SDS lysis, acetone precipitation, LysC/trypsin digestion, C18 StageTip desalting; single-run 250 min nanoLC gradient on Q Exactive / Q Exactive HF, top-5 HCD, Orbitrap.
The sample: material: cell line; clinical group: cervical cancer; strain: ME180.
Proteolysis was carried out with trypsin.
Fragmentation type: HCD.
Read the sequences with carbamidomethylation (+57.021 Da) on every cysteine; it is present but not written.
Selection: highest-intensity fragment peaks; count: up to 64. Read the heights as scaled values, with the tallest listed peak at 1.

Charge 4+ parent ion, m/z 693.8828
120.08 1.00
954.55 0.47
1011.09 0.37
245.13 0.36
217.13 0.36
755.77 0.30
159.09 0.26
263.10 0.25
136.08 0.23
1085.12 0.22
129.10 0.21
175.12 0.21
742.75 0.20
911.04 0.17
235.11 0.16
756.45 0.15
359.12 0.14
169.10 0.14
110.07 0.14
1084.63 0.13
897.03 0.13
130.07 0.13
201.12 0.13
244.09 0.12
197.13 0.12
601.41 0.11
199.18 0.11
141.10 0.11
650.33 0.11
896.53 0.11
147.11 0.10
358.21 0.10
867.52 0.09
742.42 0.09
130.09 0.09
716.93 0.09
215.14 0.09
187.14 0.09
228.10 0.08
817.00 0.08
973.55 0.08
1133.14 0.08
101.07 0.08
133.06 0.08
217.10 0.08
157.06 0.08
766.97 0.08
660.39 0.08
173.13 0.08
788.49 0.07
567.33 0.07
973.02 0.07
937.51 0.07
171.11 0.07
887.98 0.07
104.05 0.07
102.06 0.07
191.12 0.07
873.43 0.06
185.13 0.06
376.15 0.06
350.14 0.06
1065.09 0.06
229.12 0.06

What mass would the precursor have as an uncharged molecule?
2771.502 Da, where the mass equals 4 times (m/z − 1.00728).

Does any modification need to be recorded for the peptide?
Nope.

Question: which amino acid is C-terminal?
Residue: arginine (R).

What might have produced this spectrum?
FDSSAPFLSSTTVLFRPIHPINGLR
Assignment confidence: very strong
Alternative assignments: none in contention

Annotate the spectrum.
mz,ion
110.07,imm(H)
120.08,imm(F)
175.12,y1
235.11,a2
263.10,b2
350.14,b3
358.21,PFL internal
660.39,y11++
716.93,y12++
755.77,y20+++
817.00,y14++
867.52,y15++
911.04,y16++
954.55,y17++
1011.09,y18++
1084.63,y19++
1133.14,y20++

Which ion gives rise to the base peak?
The peak at m/z 120.08 comes from imm(F), that is, the immonium ion of phenylalanine.

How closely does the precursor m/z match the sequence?
The calculated m/z comes out at 693.8762, for an error of +9.4 ppm.